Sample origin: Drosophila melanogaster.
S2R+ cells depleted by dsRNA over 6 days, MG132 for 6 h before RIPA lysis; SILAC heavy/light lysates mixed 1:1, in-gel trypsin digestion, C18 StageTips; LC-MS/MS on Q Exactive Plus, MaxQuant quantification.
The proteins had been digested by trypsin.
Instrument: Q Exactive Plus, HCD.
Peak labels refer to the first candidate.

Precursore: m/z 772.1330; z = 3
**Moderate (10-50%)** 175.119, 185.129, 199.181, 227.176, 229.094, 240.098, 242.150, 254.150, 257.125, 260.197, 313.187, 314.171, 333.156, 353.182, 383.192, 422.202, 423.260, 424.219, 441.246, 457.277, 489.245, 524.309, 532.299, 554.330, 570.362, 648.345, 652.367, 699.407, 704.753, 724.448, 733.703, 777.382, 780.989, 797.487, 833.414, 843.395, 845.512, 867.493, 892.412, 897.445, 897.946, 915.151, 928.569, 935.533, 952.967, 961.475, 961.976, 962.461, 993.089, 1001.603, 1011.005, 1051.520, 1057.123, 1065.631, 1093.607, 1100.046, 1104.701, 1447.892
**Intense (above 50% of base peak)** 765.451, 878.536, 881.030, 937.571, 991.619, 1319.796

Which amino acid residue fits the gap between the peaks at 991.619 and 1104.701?
The residue matching the gap of 113.082 is leucine or isoleucine (L/I), residue mass 113.084.

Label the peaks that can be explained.
260.20 = y2 +IK; 423.26 = y3 +Y; 524.31 = y4 +T; 652.37 = y5 +Q; 765.45 = y6 +L; 878.54 = y7 +L; 991.62 = y8 +L; 1104.70 = y9 +L; 1319.80 = y11 +SQ; 1447.89 = y12 +K; 724.45 = y12 2+; 780.99 = y13 2+ +I; 845.51 = y14 2+ +E; 881.03 = y15 2+ +A; 937.57 = y16 2+ +L; 1001.60 = y17 2+ +Q; 1065.63 = y18 2+ +Q; 185.13 = b2 +AL; 313.19 = b3 +Q; 441.25 = b4 +Q; 554.33 = b5 +L; 867.49 = b8 +AEI; 928.57 = y16-H2O 2+; 993.09 = y17-NH3 2+; 1057.12 = y18-NH3 2+; 424.22 = b4-NH3; 199.18 = int(LL-CO); 227.18 = int(LL); 242.15 = int(LQ); 257.13 = int(QQ); 314.17 = int(LAE); 457.28 = int(IKSQ)

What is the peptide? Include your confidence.
1) ALQQLAEIKSQLLLLQTYIK (prob. 99%)

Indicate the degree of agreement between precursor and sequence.
The calculated m/z is 772.1297, so the error is +4.3 ppm.

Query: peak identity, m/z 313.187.
The peak at m/z 313.187 is the ion b3, which here means the first 3 residues (ALQ), charge 1+.

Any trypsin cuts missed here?
1, located after K9.

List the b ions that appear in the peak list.
b2, b3, b4, b5 and b8.